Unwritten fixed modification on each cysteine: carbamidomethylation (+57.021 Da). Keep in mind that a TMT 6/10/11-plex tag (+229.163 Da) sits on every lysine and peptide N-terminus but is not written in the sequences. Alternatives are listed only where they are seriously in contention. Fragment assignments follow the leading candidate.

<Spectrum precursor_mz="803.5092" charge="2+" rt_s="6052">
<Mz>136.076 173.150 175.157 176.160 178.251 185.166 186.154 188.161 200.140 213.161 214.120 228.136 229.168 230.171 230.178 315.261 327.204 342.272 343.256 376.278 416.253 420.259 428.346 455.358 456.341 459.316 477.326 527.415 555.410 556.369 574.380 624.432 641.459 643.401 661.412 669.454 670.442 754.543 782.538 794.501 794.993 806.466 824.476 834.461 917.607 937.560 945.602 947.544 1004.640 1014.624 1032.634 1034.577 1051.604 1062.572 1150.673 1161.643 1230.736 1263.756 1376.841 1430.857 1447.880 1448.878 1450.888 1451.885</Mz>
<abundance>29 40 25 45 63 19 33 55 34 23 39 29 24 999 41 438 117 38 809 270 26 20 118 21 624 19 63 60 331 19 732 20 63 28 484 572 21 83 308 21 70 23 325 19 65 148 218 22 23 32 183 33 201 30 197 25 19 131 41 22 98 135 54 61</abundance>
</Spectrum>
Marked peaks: 376.278 is y1 | 477.326 is y2 | 574.380 is y3 | 661.412 is y4 | 824.476 is y5 | 937.560 is y6 | 1051.604 is y7 | 1150.673 is y8 | 1263.756 is y9 | 343.256 is b1 | 456.341 is b2 | 555.410 is b3 | 669.454 is b4 | 782.538 is b5 | 945.602 is b6 | 1032.634 is b7 | 1230.736 is b9 | 459.316 is y2-H2O | 556.369 is y3-H2O | 643.401 is y4-H2O | 806.466 is y5-H2O | 1034.577 is y7-NH3 | 1014.624 is b7-H2O | 315.261 is a1 | 428.346 is a2 | 527.415 is a3 | 641.459 is a4 | 754.543 is a5 | 917.607 is a6 | 1004.640 is a7 | 794.501 is parent-H2O^2+ | 794.993 is parent-NH3^2+ | 185.166 is int. IV-CO | 200.140 is int. NL-CO | 213.161 is int. IV | 214.120 is int. VN | 228.136 is int. NL | 327.204 is int. IVN | 136.076 is imm(Y) | 230.171 is tag ion
Proposed sequence: IIVNLYSPTK
Certainty: 0.99
Competing matches: none
Modifications: only the fixed ones
Precursor error: +8.2 ppm
Share of listed intensity explained: 89%
Protein: Oligopeptide/dipeptide ABC transporter, ATPase subunit (Dhaf_0457, B8G201)
Position in protein: 60-69
Protein's organism: Desulfitobacterium hafniense
Measured neutral mass: 1605.004 Da
Residues the ladder does not order: none

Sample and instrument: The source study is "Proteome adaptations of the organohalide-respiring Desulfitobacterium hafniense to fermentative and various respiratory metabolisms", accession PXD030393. Organism of origin: Desulfitobacterium hafniense DCB-2. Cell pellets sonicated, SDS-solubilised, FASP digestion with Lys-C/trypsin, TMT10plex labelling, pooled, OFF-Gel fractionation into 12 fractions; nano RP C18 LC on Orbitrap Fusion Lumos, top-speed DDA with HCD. Recorded for this sample: strain: DCB-2; material: cells; extract: OFF-Gel peptide fraction; fraction: 12. Enzyme used for proteolysis: trypsin. Acquired on Orbitrap Fusion Lumos with HCD.